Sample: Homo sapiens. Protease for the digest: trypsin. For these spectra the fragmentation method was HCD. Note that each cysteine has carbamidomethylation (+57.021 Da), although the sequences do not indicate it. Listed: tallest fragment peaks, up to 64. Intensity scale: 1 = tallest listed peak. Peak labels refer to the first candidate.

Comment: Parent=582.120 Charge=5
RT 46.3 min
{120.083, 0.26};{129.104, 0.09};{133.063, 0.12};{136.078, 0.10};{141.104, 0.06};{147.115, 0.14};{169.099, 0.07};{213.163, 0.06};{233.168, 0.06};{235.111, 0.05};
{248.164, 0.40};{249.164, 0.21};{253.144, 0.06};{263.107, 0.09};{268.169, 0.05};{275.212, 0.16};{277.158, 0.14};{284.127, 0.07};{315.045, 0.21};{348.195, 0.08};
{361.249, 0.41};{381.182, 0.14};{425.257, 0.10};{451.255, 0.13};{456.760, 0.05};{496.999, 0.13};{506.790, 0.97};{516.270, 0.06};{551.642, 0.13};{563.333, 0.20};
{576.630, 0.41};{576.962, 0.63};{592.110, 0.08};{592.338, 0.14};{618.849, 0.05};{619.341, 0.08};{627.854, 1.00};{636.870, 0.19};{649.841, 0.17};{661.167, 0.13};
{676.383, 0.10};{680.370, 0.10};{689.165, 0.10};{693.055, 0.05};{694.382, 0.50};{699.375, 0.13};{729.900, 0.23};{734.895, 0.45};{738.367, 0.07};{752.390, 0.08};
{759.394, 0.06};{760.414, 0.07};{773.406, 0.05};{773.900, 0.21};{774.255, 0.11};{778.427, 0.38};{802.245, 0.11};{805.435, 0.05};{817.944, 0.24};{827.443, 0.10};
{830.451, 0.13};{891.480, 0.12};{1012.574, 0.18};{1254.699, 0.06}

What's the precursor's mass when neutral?
Multiplying (m/z − 1.00728) by 5 gives a neutral mass of 2905.564 Da.

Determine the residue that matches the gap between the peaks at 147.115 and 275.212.
Gap 128.097: lysine (K), residue mass 128.095.

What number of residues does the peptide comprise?
27 residues.

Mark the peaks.
147.12 [y1 +K], 275.21 [y2 +K], 1012.57 [y9], 506.79 [y9 2+], 563.33 [y10 2+ +I], 636.87 [y11 2+ +F], 694.38 [y12 2+ +D], 729.90 [y13 2+ +A], 778.43 [y14 2+ +P], 551.64 [y15 3+ +P], 693.06 [y19 3+], 169.10 [b2 +AP], 268.17 [b3 +V], 830.45 [b8], 592.34 [b11 2+ +PKQ], 1254.70 [b12 +A], 627.85 [b12 2+], 676.38 [b13 2+ +P], 817.94 [b16 2+ +PAD], 891.48 [b17 2+ +F], 129.10 [y1-H2O], 827.44 [y7-NH3], 618.85 [b12-H2O 2+], 619.34 [b12-NH3 2+], 141.10 [a2], 213.16 [int VL], 235.11 [int DF-CO], 263.11 [int DF], 284.13 [int PAD], 381.18 [int PPAD], 425.26 [int PKQA], 120.08 [imm. F], 136.08 [imm. Y]

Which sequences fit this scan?
APVLTYGQPKQAPPADFIPAHVAFDKK [99%]

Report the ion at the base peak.
m/z 627.854 corresponds to b12 2+, i.e. the first 12 residues (APVLTYGQPKQA), charge 2+.